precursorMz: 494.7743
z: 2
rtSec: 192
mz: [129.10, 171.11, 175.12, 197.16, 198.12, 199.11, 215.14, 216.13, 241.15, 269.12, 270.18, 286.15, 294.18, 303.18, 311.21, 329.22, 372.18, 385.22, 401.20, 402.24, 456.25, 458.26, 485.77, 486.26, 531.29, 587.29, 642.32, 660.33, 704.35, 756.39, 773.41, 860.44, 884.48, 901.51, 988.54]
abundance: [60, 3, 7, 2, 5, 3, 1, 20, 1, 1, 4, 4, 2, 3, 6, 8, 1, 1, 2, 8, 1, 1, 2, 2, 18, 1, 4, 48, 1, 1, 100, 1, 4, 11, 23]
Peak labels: 175.12 y1, 303.18 y2, 402.24 y3, 531.29 y4, 660.33 y5, 773.41 y6, 901.51 y7, 216.13 b2, 329.22 b3, 458.26 b4, 286.15 y2-NH3, 385.22 y3-NH3, 642.32 y5-H2O, 756.39 y6-NH3, 884.48 y7-NH3, 198.12 b2-H2O, 199.11 b2-NH3, 311.21 b3-H2O, 485.77 p-H2O++, 486.26 p-NH3++, 988.54 p, 372.18 int(LEE)
ID: SKLEEVQR (confidence 0.99)
Matched intensity: 78% | Backbone bonds with an ion: 7 of 7 | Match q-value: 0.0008 | Observed mass: 987.534 Da | Order not shown by the fragments: none

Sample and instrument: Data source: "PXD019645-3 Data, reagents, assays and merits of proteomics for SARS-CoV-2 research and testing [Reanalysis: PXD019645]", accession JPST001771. Digestion enzyme: trypsin. Run on Orbitrap Fusion Lumos.